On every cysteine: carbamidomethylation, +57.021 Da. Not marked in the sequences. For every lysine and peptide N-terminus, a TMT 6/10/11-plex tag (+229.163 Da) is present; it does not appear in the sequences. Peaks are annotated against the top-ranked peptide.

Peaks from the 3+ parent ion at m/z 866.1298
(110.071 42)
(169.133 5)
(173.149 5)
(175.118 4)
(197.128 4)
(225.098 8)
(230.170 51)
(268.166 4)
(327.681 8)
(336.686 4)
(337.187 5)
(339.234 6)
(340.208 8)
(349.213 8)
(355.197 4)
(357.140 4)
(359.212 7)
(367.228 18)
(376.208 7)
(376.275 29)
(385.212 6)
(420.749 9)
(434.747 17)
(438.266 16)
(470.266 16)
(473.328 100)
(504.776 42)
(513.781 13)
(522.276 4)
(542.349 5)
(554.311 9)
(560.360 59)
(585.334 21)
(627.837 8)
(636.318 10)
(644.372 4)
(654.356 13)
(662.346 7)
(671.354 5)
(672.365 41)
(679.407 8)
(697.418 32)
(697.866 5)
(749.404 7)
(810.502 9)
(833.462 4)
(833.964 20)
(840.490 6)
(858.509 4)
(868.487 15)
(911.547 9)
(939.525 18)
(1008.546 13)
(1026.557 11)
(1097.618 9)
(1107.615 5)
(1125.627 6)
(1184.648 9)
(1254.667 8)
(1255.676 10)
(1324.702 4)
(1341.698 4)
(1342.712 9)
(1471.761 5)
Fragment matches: y1 376.275; y2 473.328; y3 560.360; y4 697.418; y4(2+) 349.213; y5 810.502; y6 911.547; y8 1097.618; y9 1184.648; y10 1255.676; y11 1342.712; y12 1471.761; b1 367.228; b2 438.266; b3 585.334; b4 672.365; b4(2+) 336.686; b5(2+) 385.212; b6 868.487; b6(2+) 434.747; b7 939.525; b7(2+) 470.266; b8 1026.557; b8(2+) 513.781; b9 1125.627; b10 1254.667; b10(2+) 627.837; b11 1341.698; b11(2+) 671.354; y3-18 542.349; y4-18 679.407; y4-18(2+) 340.208; y11-18 1324.702; b4-18 654.356; b4-18(2+) 327.681; b5-18(2+) 376.208; b8-18 1008.546; b8-18(2+) 504.776; b9-18 1107.615; b9-18(2+) 554.311; b11-18(2+) 662.346; b12-18(2+) 697.866; a1 339.234; a4 644.372; a6 840.490; int. PV-28 169.133; int. PV 197.128; int. HS 225.098; int. PVA 268.166; int. SPVA 355.197; imm. H 110.071; whole tag 230.170
Call: HAFSPVASVESASGETLHSPK, probability 99%
Modified residues: only the fixed ones
Error: -0.9 ppm
Explained intensity: 90%
From protein: Alpha-2-HS-glycoprotein (Ahsg, P29699)
Species: Mus musculus
Residues whose order the peaks leave open: G14-E15

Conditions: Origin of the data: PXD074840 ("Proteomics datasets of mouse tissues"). Sample origin: Mus musculus. Sample details: strain: C57BL/6N; sex: male and female mixed in TMT set. Enzyme: trypsin. How were the spectra acquired? On Orbitrap Exploris 240, using HCD.